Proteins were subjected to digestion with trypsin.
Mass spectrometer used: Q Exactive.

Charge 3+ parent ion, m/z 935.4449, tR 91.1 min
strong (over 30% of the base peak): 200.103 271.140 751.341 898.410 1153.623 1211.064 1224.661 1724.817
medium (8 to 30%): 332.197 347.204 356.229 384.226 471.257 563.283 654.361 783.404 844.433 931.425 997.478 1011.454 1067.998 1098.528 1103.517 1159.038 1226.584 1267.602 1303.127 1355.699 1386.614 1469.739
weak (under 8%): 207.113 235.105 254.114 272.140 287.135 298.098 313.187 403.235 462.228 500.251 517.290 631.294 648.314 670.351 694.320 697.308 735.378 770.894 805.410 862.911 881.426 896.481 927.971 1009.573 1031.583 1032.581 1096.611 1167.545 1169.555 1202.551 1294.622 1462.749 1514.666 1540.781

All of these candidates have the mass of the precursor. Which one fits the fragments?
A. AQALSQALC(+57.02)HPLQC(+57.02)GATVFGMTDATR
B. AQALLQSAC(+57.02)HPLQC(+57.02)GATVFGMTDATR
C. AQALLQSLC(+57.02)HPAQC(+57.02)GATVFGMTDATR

Answer: A
How many b and y ions match? 26 for A, 22 for B and 18 for C.

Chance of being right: 99%
Assigned peaks: 347.204 = y3 +ATR; 462.228 = y4 +D; 563.283 = y5 +T; 694.320 = y6 +M; 751.341 = y7 +G; 898.410 = y8 +F; 997.478 = y9 +V; 1098.528 = y10 +T; 1169.555 = y11 +A; 1226.584 = y12 +G; 1386.614 = y13 +C(+57.02); 1514.666 = y14 +Q; 1724.817 = y16 +PL; 862.911 = y16++; 1011.454 = y18++ +C(+57.02)H; 1067.998 = y19++ +L; 1103.517 = y20++ +A; 1167.545 = y21++ +Q; 1211.064 = y22++ +S; 1267.602 = y23++ +L; 1303.127 = y24++ +A; 200.103 = b2 +AQ; 271.140 = b3 +A; 384.226 = b4 +L; 471.257 = b5 +S; 670.351 = b7 +QA; 1159.038 = y21-NH3++; 1202.551 = y22-NH3++; 254.114 = b3-NH3; 356.229 = a4; 287.135 = int. SQA; 298.098 = int. C(+57.02)H; 313.187 = int. QAL